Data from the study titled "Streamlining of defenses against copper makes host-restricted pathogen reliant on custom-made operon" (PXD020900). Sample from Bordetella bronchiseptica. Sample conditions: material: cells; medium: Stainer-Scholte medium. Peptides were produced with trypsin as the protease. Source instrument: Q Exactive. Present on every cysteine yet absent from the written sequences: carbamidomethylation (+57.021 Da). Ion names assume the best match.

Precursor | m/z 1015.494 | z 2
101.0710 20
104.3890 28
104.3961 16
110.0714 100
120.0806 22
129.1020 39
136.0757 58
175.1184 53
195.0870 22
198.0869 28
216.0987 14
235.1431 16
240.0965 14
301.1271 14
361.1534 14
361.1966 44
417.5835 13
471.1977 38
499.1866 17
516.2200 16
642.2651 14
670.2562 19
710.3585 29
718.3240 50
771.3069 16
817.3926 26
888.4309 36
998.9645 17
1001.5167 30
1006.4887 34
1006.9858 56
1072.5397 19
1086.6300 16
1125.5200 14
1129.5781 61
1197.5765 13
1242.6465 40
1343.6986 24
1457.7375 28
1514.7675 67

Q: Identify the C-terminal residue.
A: Arginine [R].

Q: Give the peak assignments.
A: 175.1184 -> y1 +R, 361.1966 -> y2 +W, 718.3240 -> y6, 817.3926 -> y7 +V, 888.4309 -> y8 +A, 1001.5167 -> y9 +L, 1072.5397 -> y10 +A, 1129.5781 -> y11 +G, 1242.6465 -> y12 +L, 1343.6986 -> y13 +T, 1457.7375 -> y14 +N, 1514.7675 -> y15 +G, 216.0987 -> b2 +QS, 516.2200 -> b4 +YH, 198.0869 -> b2-18, 361.1534 -> b3-18, 499.1866 -> b4-17, 670.2562 -> b6-17, 771.3069 -> b7-17, 1125.5200 -> b11-17, 101.0710 -> a1, 1006.4887 -> precursor-18(2+), 1006.9858 -> precursor-17(2+), 195.0870 -> int HG, 301.1271 -> int YH, 110.0714 -> imm H, 136.0757 -> imm Y

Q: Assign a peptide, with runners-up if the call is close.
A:
1. QSYHGNTLGALAVGGNEWR (0.99)

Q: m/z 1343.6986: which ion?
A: m/z 1343.6986 = y13; the last 13 residues (TLGALAVGGNEWR), charge 1+.